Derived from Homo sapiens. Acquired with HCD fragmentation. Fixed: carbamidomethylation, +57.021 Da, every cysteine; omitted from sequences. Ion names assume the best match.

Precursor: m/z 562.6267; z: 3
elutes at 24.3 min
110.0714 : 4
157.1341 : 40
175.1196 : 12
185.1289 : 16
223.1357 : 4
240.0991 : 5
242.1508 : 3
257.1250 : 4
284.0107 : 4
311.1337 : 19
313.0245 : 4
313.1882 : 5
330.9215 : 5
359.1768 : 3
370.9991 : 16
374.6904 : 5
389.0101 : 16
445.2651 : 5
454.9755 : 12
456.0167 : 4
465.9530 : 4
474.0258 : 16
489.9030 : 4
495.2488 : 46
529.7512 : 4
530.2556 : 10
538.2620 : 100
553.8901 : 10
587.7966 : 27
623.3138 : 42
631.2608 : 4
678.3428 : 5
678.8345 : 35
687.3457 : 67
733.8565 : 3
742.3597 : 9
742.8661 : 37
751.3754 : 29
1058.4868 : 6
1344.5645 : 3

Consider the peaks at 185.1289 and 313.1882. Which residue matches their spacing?
Peak-to-peak difference 128.0593; matches glutamine (Q), residue mass 128.0586.

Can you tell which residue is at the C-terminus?
Arginine, symbol R.

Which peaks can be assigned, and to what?
* 175.1196 = y1 +R
* 445.2651 = y3 +NR
* 223.1357 = y3++
* 374.6904 = y6++ +STD
* 538.2620 = y9++ +PTE
* 587.7966 = y10++ +V
* 623.3138 = y11++ +A
* 687.3457 = y12++ +Q
* 751.3754 = y13++ +Q
* 185.1289 = b2 +AL
* 313.1882 = b3 +Q
* 1058.4868 = y9-NH3
* 529.7512 = y9-NH3++
* 678.3428 = y12-H2O++
* 678.8345 = y12-NH3++
* 742.8661 = y13-NH3++
* 157.1341 = a2
* 242.1508 = int(LQ)
* 257.1250 = int(QQ)
* 631.2608 = int(PTESTD)

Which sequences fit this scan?
ALQQAVPTESTDNRR
Probability correct: 0.99

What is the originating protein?
Eukaryotic translation initiation factor 4 gamma 1 (EIF4G1, Q04637), residues 1125 to 1139.